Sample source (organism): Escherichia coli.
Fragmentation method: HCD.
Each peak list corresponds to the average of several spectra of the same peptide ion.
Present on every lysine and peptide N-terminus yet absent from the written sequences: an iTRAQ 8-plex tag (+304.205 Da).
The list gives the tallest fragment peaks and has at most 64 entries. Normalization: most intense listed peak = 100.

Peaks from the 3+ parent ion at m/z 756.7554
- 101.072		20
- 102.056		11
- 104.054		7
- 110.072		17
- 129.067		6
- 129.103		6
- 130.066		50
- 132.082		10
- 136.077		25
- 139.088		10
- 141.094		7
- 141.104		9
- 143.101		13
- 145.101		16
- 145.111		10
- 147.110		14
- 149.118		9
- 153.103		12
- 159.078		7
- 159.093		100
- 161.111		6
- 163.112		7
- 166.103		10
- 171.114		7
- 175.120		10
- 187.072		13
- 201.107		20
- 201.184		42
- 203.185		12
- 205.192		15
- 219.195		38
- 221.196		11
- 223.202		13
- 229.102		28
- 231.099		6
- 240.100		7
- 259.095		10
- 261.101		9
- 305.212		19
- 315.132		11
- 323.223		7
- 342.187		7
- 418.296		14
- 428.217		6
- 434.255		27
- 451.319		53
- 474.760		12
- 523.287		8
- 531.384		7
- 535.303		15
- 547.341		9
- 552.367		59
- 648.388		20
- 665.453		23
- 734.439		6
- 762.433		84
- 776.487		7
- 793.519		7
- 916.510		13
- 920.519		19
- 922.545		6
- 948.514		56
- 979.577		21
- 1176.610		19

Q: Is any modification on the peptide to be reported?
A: No, none.

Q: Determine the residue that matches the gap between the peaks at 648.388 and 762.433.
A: It works out to 114.045, which fits asparagine (N) (residue mass 114.043).

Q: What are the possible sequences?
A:
* ETLNWPMIGEQLTK (99%)

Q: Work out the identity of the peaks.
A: imm. Q (101.072), imm. E (102.056), imm. M (104.054), internal GE-CO (159.078), imm. W (159.093), internal IG (171.114), internal GE (187.072), internal PM-CO (201.107), internal PM (229.102), intact tag (305.212), internal GEQ (315.132), internal PMI (342.187), internal IGEQ (428.217), b1 (434.255), y1 (451.319), b2 (535.303), y2 (552.367), b3 (648.388), y3 (665.453), a4 (734.439), b4 (762.433), y4-NH3 (776.487), y4 (793.519), a5 (920.519), y5 (922.545), b5 (948.514), y6 (979.577), b7 (1176.610)

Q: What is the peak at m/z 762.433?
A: m/z 762.433 is identified as b4, representing the first 4 residues (ETLN), charge 1+.

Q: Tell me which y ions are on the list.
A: y1, y2, y3, y4, y5 and y6.

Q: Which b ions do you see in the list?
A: b1, b2, b3, b4, b5 and b7.